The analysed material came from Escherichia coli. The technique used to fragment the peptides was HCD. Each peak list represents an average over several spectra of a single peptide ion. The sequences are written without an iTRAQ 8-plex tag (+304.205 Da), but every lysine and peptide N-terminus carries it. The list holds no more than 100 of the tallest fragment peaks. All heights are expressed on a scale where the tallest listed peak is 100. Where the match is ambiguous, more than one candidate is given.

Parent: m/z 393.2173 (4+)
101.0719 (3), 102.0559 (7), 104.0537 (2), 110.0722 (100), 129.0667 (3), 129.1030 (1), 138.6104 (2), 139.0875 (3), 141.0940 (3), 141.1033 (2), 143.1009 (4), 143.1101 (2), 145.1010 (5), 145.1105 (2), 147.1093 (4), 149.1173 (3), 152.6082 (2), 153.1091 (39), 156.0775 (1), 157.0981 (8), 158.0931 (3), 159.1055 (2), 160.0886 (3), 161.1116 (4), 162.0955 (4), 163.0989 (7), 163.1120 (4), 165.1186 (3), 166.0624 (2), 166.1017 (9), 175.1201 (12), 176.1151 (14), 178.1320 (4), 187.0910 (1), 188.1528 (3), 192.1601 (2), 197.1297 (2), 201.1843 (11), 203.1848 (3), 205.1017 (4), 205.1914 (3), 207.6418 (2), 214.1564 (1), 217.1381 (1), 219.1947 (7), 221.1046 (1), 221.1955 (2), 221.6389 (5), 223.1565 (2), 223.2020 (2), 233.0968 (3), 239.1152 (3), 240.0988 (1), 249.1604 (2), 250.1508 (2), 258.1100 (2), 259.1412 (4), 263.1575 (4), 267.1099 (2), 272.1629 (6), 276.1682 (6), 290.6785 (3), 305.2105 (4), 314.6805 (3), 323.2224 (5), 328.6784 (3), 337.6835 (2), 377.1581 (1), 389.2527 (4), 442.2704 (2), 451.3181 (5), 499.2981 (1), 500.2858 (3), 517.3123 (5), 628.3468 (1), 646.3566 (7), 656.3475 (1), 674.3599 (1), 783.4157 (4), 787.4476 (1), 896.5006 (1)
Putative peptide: HTMIHEQITR (confident, 99%)
Modifications: only the fixed ones
Calculated monoisotopic mass: 1568.8400 Da
Intensity explained: 52%
Bonds covered: 9 of 9
Protein: Citrate synthase (gltA, P0ABH7)
Protein positions: 111-120
Organism: Escherichia coli
Peak annotations:
Imm-Q: 101.0719
Imm-E: 102.0559
Imm-M: 104.0537
Imm-H: 110.0722
y(1)-NH3: 158.0931
y(1): 175.1201
int TM-CO: 205.1017
b(1)²⁺: 221.6389
int TM: 233.0968
int HE-CO: 239.1152
int EQ-H2O: 240.0988
y(4)-H2O²⁺: 250.1508
int EQ: 258.1100
y(2)-NH3: 259.1412
b(2)-H2O²⁺: 263.1575
int HE: 267.1099
b(2)²⁺: 272.1629
y(2): 276.1682
whole tag: 305.2105
b(3)-H2O²⁺: 328.6784
b(3)²⁺: 337.6835
y(3): 389.2527
b(1): 442.2704
y(4)-H2O: 499.2981
y(4)-NH3: 500.2858
y(4): 517.3123
y(5)-H2O: 628.3468
y(5): 646.3566
b(3)-H2O: 656.3475
b(3): 674.3599
y(6): 783.4157
b(4): 787.4476
y(7): 896.5006